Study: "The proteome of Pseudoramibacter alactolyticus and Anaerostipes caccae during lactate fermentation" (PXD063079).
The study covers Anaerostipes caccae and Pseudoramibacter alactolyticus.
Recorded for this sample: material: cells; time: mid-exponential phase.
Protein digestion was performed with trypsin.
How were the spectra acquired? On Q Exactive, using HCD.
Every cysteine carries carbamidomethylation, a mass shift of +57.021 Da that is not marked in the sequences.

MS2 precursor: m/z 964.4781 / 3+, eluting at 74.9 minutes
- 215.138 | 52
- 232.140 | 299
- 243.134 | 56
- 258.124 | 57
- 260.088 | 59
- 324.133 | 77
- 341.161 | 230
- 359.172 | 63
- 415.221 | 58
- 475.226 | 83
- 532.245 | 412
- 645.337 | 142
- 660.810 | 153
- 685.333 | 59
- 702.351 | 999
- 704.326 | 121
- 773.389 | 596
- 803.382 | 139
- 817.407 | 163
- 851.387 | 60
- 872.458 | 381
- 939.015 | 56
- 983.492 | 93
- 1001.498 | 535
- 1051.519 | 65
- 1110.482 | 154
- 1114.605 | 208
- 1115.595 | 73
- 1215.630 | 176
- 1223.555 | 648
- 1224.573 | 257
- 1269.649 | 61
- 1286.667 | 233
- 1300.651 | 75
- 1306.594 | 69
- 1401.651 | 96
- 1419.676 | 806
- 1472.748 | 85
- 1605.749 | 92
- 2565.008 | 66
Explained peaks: 232.14 y2 +GR, 475.23 y4 +QD, 532.25 y5 +G, 702.35 y7 +GL, 773.39 y8 +A, 872.46 y9 +V, 1001.50 y10 +E, 1215.63 y12 +TL, 1286.67 y13 +A, 1472.75 y14 +W, 704.33 b6, 817.41 b7 +L, 1223.56 b11, 1419.68 b13 +PV, 1605.75 b14 +W, 983.49 y10-H2O, 1269.65 y13-NH3, 215.14 internal TL, 243.13 internal EL, 258.12 internal WA, 260.09 internal SGD, 341.16 internal WAT-H2O, 359.17 internal WAT, 415.22 internal ATLE
Candidates:
  IPSYNELFSGDPVWATLEVAGLGQDGR (high)
Modifications: none
Chemical formula: C130H195N33O42
Bonds covered: 13 of 26
Protein: Formate acetyltransferase (pflB, E6MHQ6)
Residues: 313-339
Order not shown by the fragments: I1-E6, F8-D11, P12-V13, T16-L17, G21-L22, Q24-D25, G26-R27